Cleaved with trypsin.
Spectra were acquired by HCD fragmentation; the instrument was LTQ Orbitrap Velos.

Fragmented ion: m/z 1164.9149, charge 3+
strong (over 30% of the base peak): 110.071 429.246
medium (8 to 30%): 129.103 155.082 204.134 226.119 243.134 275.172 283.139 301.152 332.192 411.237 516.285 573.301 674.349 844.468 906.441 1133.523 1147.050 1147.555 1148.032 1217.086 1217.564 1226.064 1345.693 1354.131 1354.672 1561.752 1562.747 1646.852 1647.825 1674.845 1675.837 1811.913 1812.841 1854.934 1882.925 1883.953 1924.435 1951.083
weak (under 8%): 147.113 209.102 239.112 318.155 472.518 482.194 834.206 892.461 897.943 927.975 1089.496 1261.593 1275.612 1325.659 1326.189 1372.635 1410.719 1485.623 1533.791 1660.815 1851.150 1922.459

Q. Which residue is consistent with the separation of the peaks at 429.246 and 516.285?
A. The peaks are 87.039 apart, matching serine (S) with residue mass 87.032.

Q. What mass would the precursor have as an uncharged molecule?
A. The calculation (m/z − 1.00728) × 3 returns 3491.723 Da.

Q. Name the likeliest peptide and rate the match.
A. IESQSPGYRDIVSELHAHTGDASVVGITGSPGAGK [0.99]

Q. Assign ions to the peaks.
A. Imm-H at 110.071; y1-H2O at 129.103; y1 at 147.113; int. PG at 155.082; y2 at 204.134; int. HA at 209.102; int. PGA at 226.119; int. HT at 239.112; b2 at 243.134; y3 at 275.172; int. PGAG at 283.139; y4 at 332.192; y5 at 429.246; y6 at 516.285; y7 at 573.301; y8 at 674.349; y10 at 844.468; b16-NH3++ at 897.943; b16++ at 906.441; b10 at 1133.523; b21++ at 1147.050; b21++ M+1 at 1147.555; b23-H2O++ at 1217.086; b23-NH3++ at 1217.564; b23++ at 1226.064; b24++ at 1275.612; b12 at 1345.693; y16-H2O at 1354.672; b14 at 1561.752; b14 M+1 at 1562.747; a15 at 1646.852; b15 at 1674.845; b15 M+1 at 1675.837; b16 at 1811.913; a17 at 1854.934; b17 at 1882.925